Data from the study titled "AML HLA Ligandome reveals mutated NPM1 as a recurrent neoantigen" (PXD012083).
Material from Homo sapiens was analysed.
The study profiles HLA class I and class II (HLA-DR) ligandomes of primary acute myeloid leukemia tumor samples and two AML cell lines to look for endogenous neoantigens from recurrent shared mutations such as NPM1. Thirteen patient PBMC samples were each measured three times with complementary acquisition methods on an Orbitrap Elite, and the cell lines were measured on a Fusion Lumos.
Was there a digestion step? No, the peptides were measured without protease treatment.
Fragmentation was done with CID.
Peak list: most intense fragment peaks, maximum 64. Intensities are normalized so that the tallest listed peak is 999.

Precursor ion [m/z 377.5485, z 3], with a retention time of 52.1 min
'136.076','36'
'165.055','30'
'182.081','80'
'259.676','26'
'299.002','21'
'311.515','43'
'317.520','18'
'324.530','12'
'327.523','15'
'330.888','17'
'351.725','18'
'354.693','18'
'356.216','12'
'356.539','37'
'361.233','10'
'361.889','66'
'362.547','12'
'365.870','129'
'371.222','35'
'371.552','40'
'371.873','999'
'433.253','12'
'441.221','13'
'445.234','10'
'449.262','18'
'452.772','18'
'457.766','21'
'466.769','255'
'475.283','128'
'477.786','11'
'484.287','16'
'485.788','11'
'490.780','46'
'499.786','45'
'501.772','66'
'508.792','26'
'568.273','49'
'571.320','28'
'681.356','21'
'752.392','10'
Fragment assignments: 182.081 y1 +Y | 568.273 y4 +RTE | 681.356 y5 +L | 752.392 y6 +A | 445.234 y7^2 +H | 501.772 y8^2 +L | 475.283 b8^2 | 361.233 b3-H2O | 433.253 b4-NH3 | 351.725 b6-NH3^2 | 466.769 b8-NH3^2 | 371.873 parent-NH3^3 | 136.076 Y immonium
Top hit: KLHALRTEY
Match probability: 99%
Alternatives: none close
Source protein: HAUS augmin-like complex subunit 7 (HAUS7, Q99871) | Residues: 228-236 | Taxon: Homo sapiens | Order taken from the database: R6-E8